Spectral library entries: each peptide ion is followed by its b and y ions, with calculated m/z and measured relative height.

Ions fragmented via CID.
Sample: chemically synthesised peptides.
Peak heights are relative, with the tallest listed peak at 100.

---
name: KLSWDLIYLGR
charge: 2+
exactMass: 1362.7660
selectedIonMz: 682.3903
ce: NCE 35
ms2:
  232.140: 5  # y2
  242.186: 7  # b2
  329.218: 3  # b3
  345.224: 7  # y3
  508.288: 41  # y4
  515.298: 5  # b4
  518.285: 1  # y8++
  595.334: 2  # b10++
  618.343: 2  # y10++
  621.372: 26  # y5
  630.325: 26  # b5
  734.456: 54  # y6
  743.409: 8  # b6
  849.483: 43  # y7
  856.493: 16  # b7
  1019.556: 6  # b8
  1035.562: 30  # y8
  1122.594: 100  # y9
  1132.640: 7  # b9
  1189.662: 3  # b10
  1235.678: 48  # y10

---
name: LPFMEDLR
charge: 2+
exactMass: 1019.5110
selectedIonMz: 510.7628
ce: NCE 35
ms2:
  175.119: 4  # y1
  211.144: 7  # b2
  288.203: 100  # y2
  358.213: 6  # b3
  403.230: 4  # y3
  405.694: 18  # y6++
  454.221: 100  # y7++
  489.253: 9  # b4
  532.273: 16  # y4
  618.296: 3  # b5
  663.313: 17  # y5
  733.323: 74  # b6
  810.381: 31  # y6
  907.434: 6  # y7

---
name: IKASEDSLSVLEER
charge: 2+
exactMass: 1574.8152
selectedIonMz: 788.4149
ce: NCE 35
ms2:
  242.186: 6  # b2
  304.162: 10  # y2
  313.223: 8  # b3
  366.182: 2  # b7++
  400.255: 6  # b4
  433.204: 8  # y3
  529.298: 6  # b5
  546.288: 28  # y4
  572.316: 6  # b11++
  632.307: 4  # y11++
  636.838: 4  # b12++
  644.325: 28  # b6
  645.357: 32  # y5
  667.825: 6  # y12++
  732.389: 100  # y6
  844.441: 24  # b8
  845.473: 20  # y7
  931.473: 12  # b9
  932.505: 42  # y8
  1030.542: 16  # b10
  1047.532: 42  # y9
  1143.626: 14  # b11
  1176.574: 10  # y10
  1263.606: 38  # y11
  1272.668: 14  # b12
  1334.643: 80  # y12
  1401.711: 12  # b13

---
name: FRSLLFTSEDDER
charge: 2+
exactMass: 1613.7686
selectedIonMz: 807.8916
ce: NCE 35
ms2:
  304.162: 53  # y2
  391.209: 1  # b3
  419.188: 10  # y3
  504.293: 1  # b4
  534.215: 4  # y4
  617.377: 4  # b5
  734.357: 1  # y12++
  750.290: 5  # y6
  764.445: 7  # b6
  851.338: 7  # y7
  865.493: 2  # b7
  952.525: 1  # b8
  998.406: 10  # y8
  1081.568: 7  # b9
  1111.490: 5  # y9
  1196.595: 25  # b10
  1224.574: 3  # y10
  1311.622: 100  # b11
  1440.664: 7  # b12

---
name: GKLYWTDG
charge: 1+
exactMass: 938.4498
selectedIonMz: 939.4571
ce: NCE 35
ms2:
  299.208: 2  # b3
  462.271: 28  # b4
  478.193: 7  # y4
  641.257: 15  # y5
  648.350: 80  # b5
  749.398: 54  # b6
  754.341: 12  # y6
  864.425: 100  # b7
  882.436: 2  # y7

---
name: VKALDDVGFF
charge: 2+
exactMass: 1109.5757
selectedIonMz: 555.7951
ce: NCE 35
ms2:
  166.086: 14  # y1
  228.171: 9  # b2
  299.208: 1  # b3
  313.155: 12  # y2
  370.176: 12  # y3
  371.211: 3  # b7++
  412.292: 14  # b4
  469.245: 12  # y4
  473.256: 21  # b9++
  506.261: 4  # y9++
  527.319: 22  # b5
  584.271: 6  # y5
  642.346: 11  # b6
  699.298: 16  # y6
  741.414: 49  # b7
  798.436: 25  # b8
  812.383: 3  # y7
  883.420: 25  # y8
  945.504: 100  # b9
  1011.515: 2  # y9

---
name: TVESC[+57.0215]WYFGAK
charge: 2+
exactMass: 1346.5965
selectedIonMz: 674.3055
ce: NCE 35
ms2:
  201.123: 6  # b2
  218.150: 2  # y2
  275.171: 9  # y3
  330.166: 8  # b3
  386.195: 1  # y6++
  417.198: 8  # b4
  422.240: 19  # y4
  466.210: 7  # y7++
  574.247: 68  # y9++
  577.229: 7  # b5
  585.303: 26  # y5
  623.782: 10  # y10++
  763.308: 4  # b6
  771.382: 39  # y6
  926.371: 49  # b7
  931.413: 42  # y7
  1018.445: 47  # y8
  1073.440: 8  # b8
  1130.461: 3  # b9
  1147.488: 100  # y9
  1201.498: 9  # b10

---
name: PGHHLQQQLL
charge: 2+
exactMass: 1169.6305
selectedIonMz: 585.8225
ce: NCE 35
ms2:
  245.186: 2  # y2
  292.140: 2  # b3
  373.245: 1  # y3
  399.704: 2  # b7++
  429.199: 4  # b4
  463.733: 45  # b8++
  501.303: 4  # y4
  520.275: 100  # b9++
  542.283: 7  # b5
  629.362: 3  # y5
  670.342: 9  # b6
  742.446: 2  # y6
  798.401: 6  # b7
  879.505: 3  # y7
  926.459: 3  # b8

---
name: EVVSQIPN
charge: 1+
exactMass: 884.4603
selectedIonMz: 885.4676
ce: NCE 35
ms2:
  328.187: 11  # b3
  343.198: 73  # y3
  415.219: 5  # b4
  471.256: 6  # y4
  543.277: 100  # b5
  558.288: 13  # y5
  657.357: 12  # y6
  753.414: 5  # b7
  756.425: 2  # y7

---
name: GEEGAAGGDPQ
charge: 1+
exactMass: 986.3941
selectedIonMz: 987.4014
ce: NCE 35
ms2:
  444.173: 4  # b5
  473.199: 6  # y5
  515.210: 7  # b6
  544.236: 7  # y6
  572.231: 3  # b7
  615.273: 2  # y7
  629.253: 4  # b8
  672.295: 5  # y8
  744.279: 100  # b9
  801.337: 5  # y9
  841.332: 2  # b10

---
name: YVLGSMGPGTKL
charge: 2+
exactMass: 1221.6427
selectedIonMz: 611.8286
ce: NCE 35
ms2:
  260.197: 7  # y2
  263.139: 32  # b2
  286.674: 1  # y6++
  352.194: 2  # y7++
  361.245: 2  # y3
  376.223: 11  # b3
  395.710: 2  # y8++
  418.266: 5  # y4
  424.221: 5  # y9++
  433.245: 4  # b4
  480.763: 46  # y10++
  515.319: 17  # y5
  520.277: 9  # b5
  530.297: 6  # y11++
  546.281: 46  # b11++
  572.340: 39  # y6
  651.317: 7  # b6
  703.381: 13  # y7
  708.339: 17  # b7
  790.413: 12  # y8
  805.391: 5  # b8
  847.434: 56  # y9
  862.413: 3  # b9
  960.518: 100  # y10
  963.460: 19  # b10
  1059.587: 2  # y11
  1091.555: 6  # b11

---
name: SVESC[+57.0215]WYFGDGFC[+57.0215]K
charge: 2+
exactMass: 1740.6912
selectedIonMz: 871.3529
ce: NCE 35
ms2:
  307.143: 10  # y2
  316.150: 5  # b3
  403.182: 3  # b4
  415.679: 2  # y7++
  454.212: 11  # y3
  511.233: 28  # y4
  563.213: 8  # b5
  626.260: 15  # y5
  670.265: 3  # y10++
  683.282: 82  # y6
  713.781: 11  # y11++
  749.292: 11  # b6
  778.303: 49  # y12++
  827.837: 4  # y13++
  830.350: 100  # y7
  912.356: 14  # b7
  993.413: 82  # y8
  1059.424: 22  # b8
  1116.446: 6  # b9
  1179.493: 53  # y9
  1231.472: 21  # b10
  1288.494: 5  # b11
  1339.523: 20  # y10
  1426.555: 37  # y11
  1435.562: 10  # b12
  1555.598: 11  # y12
  1595.593: 9  # b13